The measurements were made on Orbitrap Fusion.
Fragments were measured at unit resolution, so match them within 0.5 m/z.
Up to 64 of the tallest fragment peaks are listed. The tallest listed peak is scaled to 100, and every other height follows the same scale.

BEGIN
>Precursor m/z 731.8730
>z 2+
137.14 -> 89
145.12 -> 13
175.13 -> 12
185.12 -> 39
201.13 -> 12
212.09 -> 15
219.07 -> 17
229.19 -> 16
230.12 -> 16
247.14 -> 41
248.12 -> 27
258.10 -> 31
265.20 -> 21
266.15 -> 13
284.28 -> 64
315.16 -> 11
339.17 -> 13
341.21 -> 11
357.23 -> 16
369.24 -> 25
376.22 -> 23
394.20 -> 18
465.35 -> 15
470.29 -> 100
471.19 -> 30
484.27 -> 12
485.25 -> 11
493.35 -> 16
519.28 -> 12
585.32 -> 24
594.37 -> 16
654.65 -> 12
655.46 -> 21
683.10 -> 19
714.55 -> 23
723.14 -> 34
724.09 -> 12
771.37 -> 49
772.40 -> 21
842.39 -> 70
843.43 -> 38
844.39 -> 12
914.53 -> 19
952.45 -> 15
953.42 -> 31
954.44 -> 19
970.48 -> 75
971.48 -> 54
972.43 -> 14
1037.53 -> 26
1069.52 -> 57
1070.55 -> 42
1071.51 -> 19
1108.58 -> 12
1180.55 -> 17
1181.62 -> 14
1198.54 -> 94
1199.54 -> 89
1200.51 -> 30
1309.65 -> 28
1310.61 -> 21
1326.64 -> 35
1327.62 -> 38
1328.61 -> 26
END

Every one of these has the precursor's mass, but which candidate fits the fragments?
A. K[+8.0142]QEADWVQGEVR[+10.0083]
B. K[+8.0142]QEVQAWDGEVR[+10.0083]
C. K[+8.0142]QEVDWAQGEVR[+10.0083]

B, that is, K[+8.0142]QEVQAWDGEVR[+10.0083].

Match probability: 99%
Ion assignments:
185.12  y1 +R[+10.0083]
284.28  y2 +V
470.29  y4 +GE
585.32  y5 +D
771.37  y6 +W
842.39  y7 +A
970.48  y8 +Q
1069.52  y9 +V
1198.54  y10 +E
1326.64  y11 +Q
265.20  b2 +K[+8.0142]Q
394.20  b3 +E
493.35  b4 +V
952.45  y8-H2O
1180.55  y10-H2O
1309.65  y11-NH3
247.14  b2-H2O
376.22  b3-H2O
465.35  a4
723.14  prec-H2O(2+)
471.19  y4+i
772.40  y6+i
843.43  y7+i
971.48  y8+i
1070.55  y9+i
1181.62  y10-H2O+i
1199.54  y10+i
1310.61  y11-NH3+i